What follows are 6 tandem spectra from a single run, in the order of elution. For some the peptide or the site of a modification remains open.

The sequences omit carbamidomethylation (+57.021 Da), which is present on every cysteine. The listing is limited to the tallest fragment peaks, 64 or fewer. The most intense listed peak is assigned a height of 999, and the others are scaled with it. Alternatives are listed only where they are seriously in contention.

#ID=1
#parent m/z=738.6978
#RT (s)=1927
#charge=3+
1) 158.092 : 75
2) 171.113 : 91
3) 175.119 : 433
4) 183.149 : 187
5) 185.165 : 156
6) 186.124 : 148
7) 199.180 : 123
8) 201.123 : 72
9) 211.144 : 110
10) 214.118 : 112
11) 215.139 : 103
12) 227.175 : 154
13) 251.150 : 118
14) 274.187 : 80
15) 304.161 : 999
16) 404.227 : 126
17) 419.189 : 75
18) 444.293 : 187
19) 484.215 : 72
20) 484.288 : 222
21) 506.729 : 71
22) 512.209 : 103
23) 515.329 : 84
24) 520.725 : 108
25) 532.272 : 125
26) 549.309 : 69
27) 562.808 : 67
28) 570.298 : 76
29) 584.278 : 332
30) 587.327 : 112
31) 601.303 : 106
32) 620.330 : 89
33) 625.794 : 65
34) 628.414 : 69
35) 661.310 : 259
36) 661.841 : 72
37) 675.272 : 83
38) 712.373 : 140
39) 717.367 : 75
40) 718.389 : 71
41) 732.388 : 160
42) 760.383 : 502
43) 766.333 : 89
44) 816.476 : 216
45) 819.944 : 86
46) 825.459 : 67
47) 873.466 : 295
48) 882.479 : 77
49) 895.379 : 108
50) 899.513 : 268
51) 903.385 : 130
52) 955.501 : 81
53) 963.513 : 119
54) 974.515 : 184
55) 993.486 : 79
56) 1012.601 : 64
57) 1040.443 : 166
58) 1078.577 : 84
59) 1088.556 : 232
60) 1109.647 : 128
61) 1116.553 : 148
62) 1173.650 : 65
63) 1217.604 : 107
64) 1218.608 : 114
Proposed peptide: SGETHYIDHPLM[Oxidation]GMIIQVR via the M+1 peak - high
Chemical formula: C96H153N27O29S2 | Theoretical neutral mass: 2212.0769 Da | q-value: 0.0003 | Protein match: Peptidoglycan-binding protein CsiV (VSAL_II0697, B6ERW7) | Position in protein: 276-294 | Taxon: Aliivibrio salmonicida | Stretches of unproven order: S1-H5, I7-D8, P10-L11, G13-M14, I16-Q17
Matched peaks: y1-NH3 = 158.092, y1 = 175.119, y2 = 274.187, a5 = 484.215, b5 = 512.209, y4 = 515.329, b9²⁺ = 520.725, y10²⁺ = 587.327, b11²⁺ = 625.794, y5 = 628.414, b6 = 675.272, y7 = 816.476, y8-CH4SO = 899.513, b8 = 903.385, y8 = 963.513, y9-CH4SO = 1012.601, b9 = 1040.443, y10-CH4SO = 1109.647, y10 = 1173.650

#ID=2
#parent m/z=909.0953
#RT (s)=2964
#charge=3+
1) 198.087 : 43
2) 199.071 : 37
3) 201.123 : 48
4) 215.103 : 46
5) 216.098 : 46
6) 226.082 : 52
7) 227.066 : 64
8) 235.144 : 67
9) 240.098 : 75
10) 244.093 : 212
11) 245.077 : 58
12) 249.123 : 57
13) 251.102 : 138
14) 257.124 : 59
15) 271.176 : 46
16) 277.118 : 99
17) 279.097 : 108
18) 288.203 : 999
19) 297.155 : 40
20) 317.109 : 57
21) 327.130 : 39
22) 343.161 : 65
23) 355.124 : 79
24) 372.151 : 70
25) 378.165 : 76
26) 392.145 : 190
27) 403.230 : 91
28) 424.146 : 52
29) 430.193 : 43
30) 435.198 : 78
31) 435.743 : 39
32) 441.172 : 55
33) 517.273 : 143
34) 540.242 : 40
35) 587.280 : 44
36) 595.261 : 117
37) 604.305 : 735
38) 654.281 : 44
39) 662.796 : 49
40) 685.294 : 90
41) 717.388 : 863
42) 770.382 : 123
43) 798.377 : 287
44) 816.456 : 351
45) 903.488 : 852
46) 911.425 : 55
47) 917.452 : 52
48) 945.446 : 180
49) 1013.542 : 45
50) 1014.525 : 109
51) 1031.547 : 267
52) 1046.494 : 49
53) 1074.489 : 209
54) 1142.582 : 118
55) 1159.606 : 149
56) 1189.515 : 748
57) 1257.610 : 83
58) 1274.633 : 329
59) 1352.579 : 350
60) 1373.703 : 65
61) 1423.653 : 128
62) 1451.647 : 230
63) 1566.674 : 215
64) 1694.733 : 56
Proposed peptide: YDRYSIFEDYVDQQSVISNDLR - high
Chemical formula: C120H177N31O42 | Theoretical neutral mass: 2724.2667 Da | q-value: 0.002 | Protein match: Exported protein (VSAL_II0969, B6ESN2) | Position in protein: 21-42 | Taxon: Aliivibrio salmonicida | Stretches of unproven order: Y1-D2, Y4-S5, L21-R22
Matched peaks: int(QS-H2O) = 198.087, int(SI) = 201.123, int(VD) = 215.103, int(QS) = 216.098, int(ED-H2O) = 227.066, int(DQ) = 244.093, int(ED) = 245.077, int(FE-CO) = 249.123, a2 = 251.102, int(QQ) = 257.124, y2-NH3 = 271.176, int(FE) = 277.118, b2 = 279.097, y2 = 288.203, int(SND) = 317.109, int(VDQ) = 343.161, int(DQQ) = 372.151, int(DYV) = 378.165, int(FED) = 392.145, y3 = 403.230, int(ISND) = 430.193, b3 = 435.198, y4 = 517.273, y5-NH3 = 587.280, b9²⁺ = 595.261, y5 = 604.305, b5 = 685.294, y6 = 717.388, a6 = 770.382, b6 = 798.377, y7 = 816.456, y8 = 903.488, a7 = 917.452, b7 = 945.446, y9-H2O = 1013.542, y9-NH3 = 1014.525, y9 = 1031.547, a8 = 1046.494, b8 = 1074.489, y10-NH3 = 1142.582, y10 = 1159.606, b9 = 1189.515, y11-NH3 = 1257.610, y11 = 1274.633, b10 = 1352.579, y12 = 1373.703, a11 = 1423.653, b11 = 1451.647, b12 = 1566.674, b13 = 1694.733

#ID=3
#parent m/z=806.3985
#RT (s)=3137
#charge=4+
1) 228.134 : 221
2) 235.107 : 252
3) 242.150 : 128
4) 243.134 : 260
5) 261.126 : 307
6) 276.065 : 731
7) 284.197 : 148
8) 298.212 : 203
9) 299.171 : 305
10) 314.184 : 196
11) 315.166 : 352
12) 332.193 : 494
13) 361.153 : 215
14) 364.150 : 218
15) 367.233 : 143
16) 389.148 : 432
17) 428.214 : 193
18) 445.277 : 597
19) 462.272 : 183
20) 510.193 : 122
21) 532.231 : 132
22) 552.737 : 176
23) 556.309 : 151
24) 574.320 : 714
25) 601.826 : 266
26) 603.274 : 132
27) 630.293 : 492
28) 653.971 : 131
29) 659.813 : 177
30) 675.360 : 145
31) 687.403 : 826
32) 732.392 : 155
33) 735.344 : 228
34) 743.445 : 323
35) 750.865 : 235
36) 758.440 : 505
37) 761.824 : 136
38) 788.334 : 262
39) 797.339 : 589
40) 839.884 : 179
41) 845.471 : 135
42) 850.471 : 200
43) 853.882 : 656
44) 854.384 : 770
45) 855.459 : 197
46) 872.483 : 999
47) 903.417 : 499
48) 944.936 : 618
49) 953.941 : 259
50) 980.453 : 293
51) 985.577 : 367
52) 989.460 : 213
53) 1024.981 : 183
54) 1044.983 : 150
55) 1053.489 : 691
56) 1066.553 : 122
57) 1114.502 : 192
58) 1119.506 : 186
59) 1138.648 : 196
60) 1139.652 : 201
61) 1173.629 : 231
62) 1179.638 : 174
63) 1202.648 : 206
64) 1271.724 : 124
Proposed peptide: CDIPVFHDDQHGTAIVTAAGMLNAIELQGK via the M+1 peak - high
Chemical formula: C139H221N39O45S2 | Theoretical neutral mass: 3220.5645 Da | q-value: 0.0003 | Protein match: NADP-dependent malic enzyme (maeB, B6EMM5) | Position in protein: 154-183 | Taxon: Aliivibrio salmonicida | Stretches of unproven order: C1-D2, P4-T13, M21-L22, Q28-K30
Matched peaks: int(LN) = 228.134, int(LQ) = 242.150, int(IE) = 243.134, b2 = 276.065, int(AIV) = 284.197, int(LNA) = 299.171, y3-H2O = 314.184, y3-NH3 = 315.166, y3 = 332.193, a3 = 361.153, b3 = 389.148, int(NAIE) = 428.214, y4 = 445.277, y5-H2O = 556.309, y5 = 574.320, y6 = 687.403, y7 = 758.440, b13²⁺ = 761.824, b14-H2O²⁺ = 788.334, b14²⁺ = 797.339, y17²⁺ = 850.471, b15²⁺ = 853.882, b15²⁺ 13C = 854.384, y8-NH3 = 855.459, y8 = 872.483, b16²⁺ = 903.417, b17-H2O²⁺ = 944.936, b17²⁺ = 953.941, b18-H2O²⁺ = 980.453, b18²⁺ = 989.460, b19²⁺ = 1024.981, b20-NH3²⁺ = 1044.983, b20²⁺ = 1053.489, y11 = 1173.629

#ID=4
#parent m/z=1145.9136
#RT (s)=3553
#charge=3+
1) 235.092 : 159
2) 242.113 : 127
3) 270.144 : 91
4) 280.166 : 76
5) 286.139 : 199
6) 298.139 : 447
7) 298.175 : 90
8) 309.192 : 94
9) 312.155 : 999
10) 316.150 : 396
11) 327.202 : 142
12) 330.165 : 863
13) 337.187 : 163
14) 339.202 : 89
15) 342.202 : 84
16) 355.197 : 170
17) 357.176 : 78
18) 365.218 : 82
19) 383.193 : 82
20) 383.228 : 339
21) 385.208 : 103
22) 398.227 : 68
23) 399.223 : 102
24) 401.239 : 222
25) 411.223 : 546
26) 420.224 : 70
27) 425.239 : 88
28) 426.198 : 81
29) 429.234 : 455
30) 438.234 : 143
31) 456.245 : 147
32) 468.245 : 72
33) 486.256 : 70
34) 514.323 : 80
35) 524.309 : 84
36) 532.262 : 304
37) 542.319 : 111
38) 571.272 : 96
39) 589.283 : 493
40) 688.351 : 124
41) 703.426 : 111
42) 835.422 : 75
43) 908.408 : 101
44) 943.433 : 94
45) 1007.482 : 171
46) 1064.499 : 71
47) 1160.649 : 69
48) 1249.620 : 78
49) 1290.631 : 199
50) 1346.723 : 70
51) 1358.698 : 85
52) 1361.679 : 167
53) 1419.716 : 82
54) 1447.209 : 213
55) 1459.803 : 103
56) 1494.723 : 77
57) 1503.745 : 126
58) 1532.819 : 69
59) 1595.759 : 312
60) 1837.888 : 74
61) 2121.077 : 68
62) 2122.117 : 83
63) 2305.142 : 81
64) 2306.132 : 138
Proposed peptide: Q[Deamidated]ISAVM[Oxidation]DVEDPITVAYNLEVSSPGLERPLFK via the M+1 peak - low; or LVGYSGSATDSKVQTLSSIDLQEVPRFSSSFK via the M+2 peak - very low; or QISAVM[Oxidation]DVEDPITVAYN[Deamidated]LEVSSPGLERPLFK via the M+1 peak - very low
Matched peaks for the leading candidate: b3-H2O = 312.155, b3 = 330.165, b4-H2O = 383.193

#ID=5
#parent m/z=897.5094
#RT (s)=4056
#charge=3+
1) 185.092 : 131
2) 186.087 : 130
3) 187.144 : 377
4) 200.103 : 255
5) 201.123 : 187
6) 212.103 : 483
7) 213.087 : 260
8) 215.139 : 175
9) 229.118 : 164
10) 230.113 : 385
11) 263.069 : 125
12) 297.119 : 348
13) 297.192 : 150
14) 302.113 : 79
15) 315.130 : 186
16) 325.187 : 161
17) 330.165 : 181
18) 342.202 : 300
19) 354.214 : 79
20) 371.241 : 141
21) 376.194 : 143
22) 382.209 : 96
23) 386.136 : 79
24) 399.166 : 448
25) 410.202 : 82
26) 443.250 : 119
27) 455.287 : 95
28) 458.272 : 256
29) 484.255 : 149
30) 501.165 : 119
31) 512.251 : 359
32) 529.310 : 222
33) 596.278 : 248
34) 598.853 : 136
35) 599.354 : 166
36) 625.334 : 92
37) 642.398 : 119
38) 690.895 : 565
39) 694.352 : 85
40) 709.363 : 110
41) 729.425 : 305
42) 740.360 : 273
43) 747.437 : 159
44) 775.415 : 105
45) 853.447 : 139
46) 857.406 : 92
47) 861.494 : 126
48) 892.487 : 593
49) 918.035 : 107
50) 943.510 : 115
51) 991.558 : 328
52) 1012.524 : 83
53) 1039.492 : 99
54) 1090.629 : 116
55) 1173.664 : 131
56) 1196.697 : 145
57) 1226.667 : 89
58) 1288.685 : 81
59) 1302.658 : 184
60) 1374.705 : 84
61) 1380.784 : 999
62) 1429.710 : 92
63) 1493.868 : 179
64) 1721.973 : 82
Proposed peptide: AASLPDWLIDIIPSPSDLGRPTIIK via the M+2 peak - fairly high
Chemical formula: C124H202N30O36 | Theoretical neutral mass: 2687.4898 Da | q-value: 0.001 | Protein match: Plasmid partition protein B (VSAL_p840_41, B6ET12) | Position in protein: 203-227 | Taxon: Aliivibrio salmonicida | Stretches of unproven order: A1-S3, P5-L8, D10-I11, P13-S14, P15-T22, I23-K25
Matched peaks: y3²⁺ = 187.144, b3-H2O = 212.103, b3 = 230.113, b4-H2O = 325.187, int(LID) = 342.202, int(PDW) = 399.166, int(LIDI) = 455.287, int(LPDW) = 512.251, y11²⁺ = 598.853, y11²⁺ 13C = 599.354, int(PDWLI) = 625.334, y13²⁺ = 690.895, int(PDWLID) = 740.360, y14²⁺ = 747.437, y16²⁺ = 861.494, y17²⁺ = 918.035, y21²⁺ = 1173.664, y11 = 1196.697, y13 = 1380.784, y14 = 1493.868, y16 = 1721.973

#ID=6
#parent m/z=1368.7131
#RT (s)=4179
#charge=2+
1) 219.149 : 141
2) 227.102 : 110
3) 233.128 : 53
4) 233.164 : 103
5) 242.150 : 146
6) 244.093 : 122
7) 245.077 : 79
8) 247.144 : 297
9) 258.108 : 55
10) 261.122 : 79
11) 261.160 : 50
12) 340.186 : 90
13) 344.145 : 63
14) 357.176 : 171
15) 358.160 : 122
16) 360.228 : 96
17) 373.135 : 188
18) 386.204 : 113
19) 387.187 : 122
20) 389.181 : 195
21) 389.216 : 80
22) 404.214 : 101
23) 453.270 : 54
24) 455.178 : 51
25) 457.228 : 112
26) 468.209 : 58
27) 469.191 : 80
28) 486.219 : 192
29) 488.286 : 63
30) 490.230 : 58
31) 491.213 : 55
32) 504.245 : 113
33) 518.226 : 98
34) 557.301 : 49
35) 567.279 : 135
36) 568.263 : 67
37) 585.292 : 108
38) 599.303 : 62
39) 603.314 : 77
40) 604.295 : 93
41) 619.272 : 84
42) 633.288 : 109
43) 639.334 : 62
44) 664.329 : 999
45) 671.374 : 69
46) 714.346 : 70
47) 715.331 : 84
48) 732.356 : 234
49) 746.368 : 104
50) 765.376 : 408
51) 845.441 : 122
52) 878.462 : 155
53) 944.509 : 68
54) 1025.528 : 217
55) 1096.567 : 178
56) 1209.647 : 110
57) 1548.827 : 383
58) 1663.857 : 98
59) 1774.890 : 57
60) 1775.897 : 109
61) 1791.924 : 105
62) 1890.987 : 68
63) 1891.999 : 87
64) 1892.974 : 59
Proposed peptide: VFIQDEIVQDPELLAFLTPYQEK via the M+1 peak - high
Chemical formula: C128H195N27O39 | Theoretical neutral mass: 2734.4105 Da | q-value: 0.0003 | Protein match: 5'-nucleotidase (nutA, B6EHI5) | Position in protein: 336-358 | Taxon: Aliivibrio salmonicida | Stretches of unproven order: V1-F2, P11-L13, Q21-K23
Matched peaks: a2 = 219.149, int(PE) = 227.102, int(PY-CO) = 233.128, int(FI-CO) = 233.164, int(IQ) = 242.150, int(QD) = 244.093, int(DE) = 245.077, b2 = 247.144, int(QE) = 258.108, int(PY) = 261.122, int(FI) = 261.160, int(PEL) = 340.186, int(IQD) = 357.176, int(DEI) = 358.160, b3 = 360.228, int(QDE) = 373.135, y3-H2O = 386.204, y3-NH3 = 387.187, int(PYQ) = 389.181, int(FIQ) = 389.216, y3 = 404.214, int(PELL) = 453.270, int(DEIV) = 457.228, int(IQDE) = 486.219, b4 = 488.286, int(TPYQ) = 490.230, int(FIQD) = 504.245, int(PYQE) = 518.226, y4 = 567.279, b5 = 603.314, y5 = 664.329, int(PELLAF) = 671.374, b6-H2O = 714.346, b6-NH3 = 715.331, b6 = 732.356, y6 = 765.376, b7 = 845.441, y7 = 878.462, b8 = 944.509, y8 = 1025.528, y9 = 1096.567, y10 = 1209.647, y13 = 1548.827, y14 = 1663.857, y15-NH3 = 1774.890, y15-NH3 13C = 1775.897, y15 = 1791.924, y16 = 1890.987, y16 13C = 1891.999

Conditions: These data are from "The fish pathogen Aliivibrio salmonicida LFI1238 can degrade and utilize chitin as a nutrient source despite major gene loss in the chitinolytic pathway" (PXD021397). Taxon: Aliivibrio salmonicida LFI1238. Proteins were proteolysed with trypsin. The measurements used Q Exactive as the mass spectrometer and HCD for fragmentation.